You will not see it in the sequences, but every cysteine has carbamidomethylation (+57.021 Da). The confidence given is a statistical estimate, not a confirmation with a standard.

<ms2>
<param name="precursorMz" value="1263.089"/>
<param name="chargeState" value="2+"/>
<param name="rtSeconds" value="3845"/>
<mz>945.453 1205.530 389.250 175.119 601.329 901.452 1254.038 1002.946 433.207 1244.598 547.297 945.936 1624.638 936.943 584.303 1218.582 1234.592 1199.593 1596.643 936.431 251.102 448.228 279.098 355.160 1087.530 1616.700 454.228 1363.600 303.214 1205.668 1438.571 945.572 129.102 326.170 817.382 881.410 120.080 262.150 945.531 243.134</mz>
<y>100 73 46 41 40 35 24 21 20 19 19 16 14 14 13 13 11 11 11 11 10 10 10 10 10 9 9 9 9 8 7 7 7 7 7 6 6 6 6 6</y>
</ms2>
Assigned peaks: Imm-F (120.080) | y1 (175.119) | internal LE (243.134) | a2 (251.102) | y2 (262.150) | b2 (279.098) | internal PQE (355.160) | y3 (448.228) | internal PQEV (454.228) | y4 (547.297) | y7 (901.452) | y15-NH3 2+ (936.943) | y15 2+ (945.453) | y8 (1087.530) | y9 (1234.592)
Call: DYLEDQQGGREFWPQEVWSR, confident
Theoretical neutral mass: 2524.1408 Da; Matched intensity: 42%; Backbone bonds with an ion: 9 of 19; Neutral mass: 2524.163 Da; Order not fixed by the main ion series: D1-Y2, L3-D5, Q6-E11, P14-E16

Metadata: The sample was taken from Homo sapiens. Peptides were produced with trypsin as the protease. Ions fragmented via HCD.